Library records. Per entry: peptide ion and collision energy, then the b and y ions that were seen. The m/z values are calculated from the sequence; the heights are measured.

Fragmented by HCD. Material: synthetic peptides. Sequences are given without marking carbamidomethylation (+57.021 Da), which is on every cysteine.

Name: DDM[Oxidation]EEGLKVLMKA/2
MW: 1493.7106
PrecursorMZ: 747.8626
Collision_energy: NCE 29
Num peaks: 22
218.150 999 y2+
231.061 128 b2+
349.190 377 y3+
378.097 380 b3+
462.274 277 y4+
507.139 234 b4+
561.343 187 y5+
632.836 341 y11++
636.182 107 b5+
689.438 196 y6+
690.349 181 y12++
693.203 158 b6+
703.339 96 b12++
802.522 51 y7+
806.287 214 b7+
859.543 326 y8+
934.382 49 b8+
988.586 192 y9+
1033.451 283 b9+
1117.629 169 y10+
1146.535 249 b10+
1277.575 225 b11+

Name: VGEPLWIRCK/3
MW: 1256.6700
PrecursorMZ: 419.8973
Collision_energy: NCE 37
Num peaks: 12
147.113 58 y1+
157.097 141 b2+
286.140 15 b3+
307.143 80 y2+
381.708 87 y5++
438.250 75 y6++
463.245 192 y3+
486.776 160 y7++
576.329 395 y4+
762.408 999 y5+
875.492 404 y6+
972.545 262 y7+

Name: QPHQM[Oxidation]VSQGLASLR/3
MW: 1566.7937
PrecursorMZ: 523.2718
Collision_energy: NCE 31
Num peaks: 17
175.119 183 y1+
246.122 23 b4++
288.203 30 y2+
319.639 65 b5++
363.178 29 b3+
369.174 20 b6++
375.235 215 y3+
446.272 730 y4+
491.236 18 b4+
505.230 21 b9++
559.356 193 y5+
616.378 999 y6+
638.271 54 b5+
737.340 24 b6+
744.436 394 y7+
824.372 61 b7+
831.468 260 y8+

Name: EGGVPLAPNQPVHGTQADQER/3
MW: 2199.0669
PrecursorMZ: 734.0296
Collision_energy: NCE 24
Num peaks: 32
175.119 7 y1+
187.071 6 b2+
244.093 134 b3+
304.162 1 y2+
343.161 145 b4+
432.220 22 y3+
440.214 7 b5+
521.239 10 y9++
547.247 4 y4+
553.298 12 b6+
618.284 4 y5+
619.300 19 y11++
624.335 30 b7+
683.329 4 y12++
740.350 8 y13++
746.343 5 y6+
788.877 348 y14++
824.395 180 y15++
847.390 3 y7+
880.937 42 y16++
904.412 19 y8+
929.464 999 y17++
963.489 1 b10+
978.998 2 y18++
1007.509 5 y19++
1013.485 1 b20++
1041.471 9 y9+
1140.539 1 y10+
1237.592 16 y11+
1365.651 2 y12+
1479.693 1 y13+
1576.746 3 y14+

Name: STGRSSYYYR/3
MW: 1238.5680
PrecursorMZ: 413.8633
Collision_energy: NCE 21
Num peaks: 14
175.119 16 y1+
189.087 81 b2+
251.126 22 y3++
332.658 18 y4++
338.182 81 y2+
370.172 8 b7++
501.246 166 y3+
526.251 999 y8++
576.274 37 b6+
576.775 341 y9++
664.309 38 y4+
739.337 36 b7+
751.341 7 y5+
838.373 6 y6+

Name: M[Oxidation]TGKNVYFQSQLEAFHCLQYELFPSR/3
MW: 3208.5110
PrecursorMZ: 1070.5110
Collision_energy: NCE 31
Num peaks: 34
175.119 280 y1+
249.090 519 b2+
306.112 116 b3+
359.204 999 y3+
434.207 147 b4+
506.272 468 y4+
543.258 91 b9++
548.250 147 b5+
619.356 480 y5+
647.318 340 b6+
650.803 73 b11++
725.351 519 y11++
748.399 226 y6+
810.381 257 b7+
834.404 106 y13++
911.462 443 y7+
955.467 174 y15++
957.450 151 b8+
1019.496 87 y16++
1029.464 101 b17++
1039.521 549 y8+
1063.012 280 y17++
1085.508 89 b9+
1127.042 161 y18++
1152.605 554 y9+
1200.576 268 y19++
1282.107 267 y20++
1312.635 729 y10+
1388.663 125 y22++
1449.694 507 y11+
1452.711 83 y23++
1596.763 161 y12+
1667.800 165 y13+
1796.842 122 y14+

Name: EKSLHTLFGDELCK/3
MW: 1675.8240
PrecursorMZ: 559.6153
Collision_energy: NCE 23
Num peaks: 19
147.113 582 y1+
173.092 68 b3++
258.145 392 b2+
298.164 62 b5++
307.143 140 y2+
348.687 303 b6++
405.229 486 b7++
420.228 73 y3+
434.697 258 y7++
478.764 358 b8++
507.274 72 b9++
549.270 198 y4+
610.292 246 y10++
664.297 121 y5+
696.367 172 b6+
710.350 860 y12++
721.319 851 y6+
868.387 999 y7+
981.471 205 y8+

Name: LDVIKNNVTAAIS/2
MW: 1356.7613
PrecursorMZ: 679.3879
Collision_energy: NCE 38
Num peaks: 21
106.050 34 y1+
219.134 416 y2+
229.118 911 b2+
290.171 19 y3+
328.187 999 b3+
342.208 11 b6++
399.229 196 b7++
441.271 242 b4+
448.764 105 b8++
459.256 11 y9++
499.287 264 b9++
534.806 79 b10++
561.324 7 y6+
570.325 50 b11++
683.409 82 b6+
797.452 433 b7+
896.520 173 b8+
917.505 18 y9+
997.568 41 b9+
1068.605 57 b10+
1139.642 78 b11+

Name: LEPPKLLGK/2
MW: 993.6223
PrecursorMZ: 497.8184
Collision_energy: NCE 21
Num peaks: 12
147.113 2 y1+
204.134 3 y2+
243.134 270 b2+
317.218 1 y3+
340.187 5 b3+
376.755 999 y7++
441.276 16 y8++
655.450 24 y6+
752.503 413 y7+
791.503 2 b7+
848.524 2 b8+
881.545 2 y8+

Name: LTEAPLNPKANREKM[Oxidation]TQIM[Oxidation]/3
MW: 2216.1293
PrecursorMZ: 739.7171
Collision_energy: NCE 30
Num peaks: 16
166.053 138 y1+
215.139 311 b2+
279.137 78 y2+
344.182 135 b3+
415.219 94 b4+
739.876 293 y12++
796.898 92 y13++
853.440 46 y14++
855.454 77 b15++
901.966 999 y15++
905.978 143 b16++
937.485 270 y16++
970.007 240 b17++
1002.006 402 y17++
1026.549 25 b18++
1052.530 117 y18++

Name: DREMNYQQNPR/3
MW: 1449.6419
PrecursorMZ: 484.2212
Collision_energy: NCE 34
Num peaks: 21
136.589 10 y2++
175.119 190 y1+
193.611 6 y3++
257.640 10 y4++
272.135 63 b2+
272.172 401 y2+
321.670 13 y5++
323.634 48 b5++
386.215 344 y3+
401.178 240 b3+
403.201 17 y6++
405.166 108 b6++
514.273 999 y4+
532.218 322 b4+
533.225 73 b8++
642.332 330 y5+
646.261 885 b5+
805.395 56 y6+
809.325 176 b6+
937.383 43 b7+
1065.442 6 b8+